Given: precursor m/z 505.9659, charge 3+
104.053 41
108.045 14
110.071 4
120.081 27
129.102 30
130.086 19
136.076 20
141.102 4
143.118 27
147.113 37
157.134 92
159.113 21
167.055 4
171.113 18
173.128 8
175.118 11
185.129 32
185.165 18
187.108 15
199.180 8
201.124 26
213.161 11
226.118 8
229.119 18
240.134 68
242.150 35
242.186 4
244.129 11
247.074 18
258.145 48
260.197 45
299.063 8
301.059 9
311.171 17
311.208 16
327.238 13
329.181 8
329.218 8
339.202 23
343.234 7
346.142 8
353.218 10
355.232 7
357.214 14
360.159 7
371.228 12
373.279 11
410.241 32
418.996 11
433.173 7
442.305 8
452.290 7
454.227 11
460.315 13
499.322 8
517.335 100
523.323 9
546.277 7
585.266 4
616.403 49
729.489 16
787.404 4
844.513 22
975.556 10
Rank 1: AIGLSVMDLVGSILK, confident, 99%
Molecular formula: C68H122N16O20S
Theoretical neutral mass: 1514.8742 Da
Error: +1.1 ppm
Intensity explained: 78%
Bonds covered: 12 of 14
Assigned peaks: 517.335: y5; 157.134: a2; 240.134: internal-GLS-H2O; 616.403: y6; 258.145: internal-GLS; 260.197: y2; 104.053: imm M; 147.113: y1; 242.150: b3; 185.129: b2; 129.102: y1-H2O; 143.118: internal-IG-CO; 201.124: internal-LS; 844.513: y8; 159.113: internal-SV-CO; 130.086: y1-NH3; 171.113: internal-IG; 247.074: internal-MD; 229.119: internal-DL; 185.165: internal-LV-CO; 729.489: y7; 187.108: internal-SV; 357.214: internal-GLSV; 327.238: a4; 460.315: y4; 371.228: internal-IGLS; 213.161: internal-LV; 244.129: internal-VGS; 373.279: y3; 975.556: y9; 523.323: b6-H2O; 226.118: internal-VGS-H2O; 173.128: internal-LS-CO; 499.322: y5-H2O; 442.305: y4-H2O; 346.142: internal-VMD; 355.232: b4; 433.173: internal-SVMD; 360.159: internal-MDL; 787.404: b8; 242.186: y2-H2O

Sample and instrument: The sample comes from Homo sapiens. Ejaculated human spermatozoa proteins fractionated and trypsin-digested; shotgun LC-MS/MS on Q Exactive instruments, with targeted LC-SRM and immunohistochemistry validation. Conditions of this sample: material: ejaculated spermatozoa. Fragmented using HCD.